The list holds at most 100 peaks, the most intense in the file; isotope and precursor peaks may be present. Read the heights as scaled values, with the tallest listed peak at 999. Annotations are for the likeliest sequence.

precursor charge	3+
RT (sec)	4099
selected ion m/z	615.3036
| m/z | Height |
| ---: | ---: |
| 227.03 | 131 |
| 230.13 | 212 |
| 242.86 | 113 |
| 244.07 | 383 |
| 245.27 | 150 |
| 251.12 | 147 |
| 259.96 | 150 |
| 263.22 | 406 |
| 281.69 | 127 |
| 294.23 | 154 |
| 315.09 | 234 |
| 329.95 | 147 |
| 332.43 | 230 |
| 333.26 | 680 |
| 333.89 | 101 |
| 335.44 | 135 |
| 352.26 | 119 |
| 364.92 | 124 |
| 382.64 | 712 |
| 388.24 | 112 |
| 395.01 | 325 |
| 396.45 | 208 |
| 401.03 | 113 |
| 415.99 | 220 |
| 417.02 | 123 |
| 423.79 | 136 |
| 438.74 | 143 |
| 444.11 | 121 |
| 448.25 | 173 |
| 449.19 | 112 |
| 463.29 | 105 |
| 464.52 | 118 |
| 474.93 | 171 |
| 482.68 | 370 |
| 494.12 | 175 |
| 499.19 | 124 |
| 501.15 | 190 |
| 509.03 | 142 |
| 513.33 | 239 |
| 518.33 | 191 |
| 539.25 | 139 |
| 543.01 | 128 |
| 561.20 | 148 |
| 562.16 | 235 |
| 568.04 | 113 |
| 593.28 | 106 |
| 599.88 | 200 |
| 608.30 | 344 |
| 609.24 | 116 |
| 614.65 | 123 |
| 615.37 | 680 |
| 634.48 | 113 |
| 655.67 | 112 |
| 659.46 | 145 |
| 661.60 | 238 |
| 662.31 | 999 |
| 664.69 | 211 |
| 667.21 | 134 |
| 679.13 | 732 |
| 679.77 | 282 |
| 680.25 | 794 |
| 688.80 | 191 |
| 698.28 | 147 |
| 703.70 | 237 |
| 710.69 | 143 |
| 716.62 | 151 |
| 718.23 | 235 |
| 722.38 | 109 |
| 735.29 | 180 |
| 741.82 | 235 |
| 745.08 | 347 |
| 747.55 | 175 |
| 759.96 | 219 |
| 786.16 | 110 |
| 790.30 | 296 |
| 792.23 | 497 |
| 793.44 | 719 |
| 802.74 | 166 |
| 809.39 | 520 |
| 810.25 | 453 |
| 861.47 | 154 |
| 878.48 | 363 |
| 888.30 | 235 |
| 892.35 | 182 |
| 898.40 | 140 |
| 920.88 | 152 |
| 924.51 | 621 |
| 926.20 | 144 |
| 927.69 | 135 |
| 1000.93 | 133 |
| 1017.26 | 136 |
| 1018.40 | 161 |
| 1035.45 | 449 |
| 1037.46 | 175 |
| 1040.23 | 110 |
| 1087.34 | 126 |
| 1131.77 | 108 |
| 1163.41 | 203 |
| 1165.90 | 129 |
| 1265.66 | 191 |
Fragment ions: 333.26 [y2], 448.25 [y3], 561.20 [y4], 608.30 [b6], 609.24 [b6 M+1], 662.31 [y5], 679.13 [b7], 745.08 [y12^2+], 792.23 [b8], 809.39 [y6], 924.51 [y7], 1035.45 [b10]
Top candidate: AGNIHDALQDFTIDWK
Conf.: high, 99%
Modified residues: none | Molecular formula: C83H122N22O26 | Explained intensity: 24% | Bonds covered: 10 of 15 | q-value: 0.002 | Termini: one end was not made by the enzyme | Stretches of unproven order: A1-I4, H5-D6, W15-K16

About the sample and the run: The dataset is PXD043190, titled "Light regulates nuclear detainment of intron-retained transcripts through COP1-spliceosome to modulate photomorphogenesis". The specimen is from Arabidopsis thaliana. Conditions of this sample: genotype: DCS5 overexpression (YFP tag); treatment: immunoprecipitation bait DCS5 (YFP tag). Protease for the digest: trypsin. For these measurements the instrument was Orbitrap Fusion and fragmentation was done by HCD. Fragment tolerance: 0.5 m/z.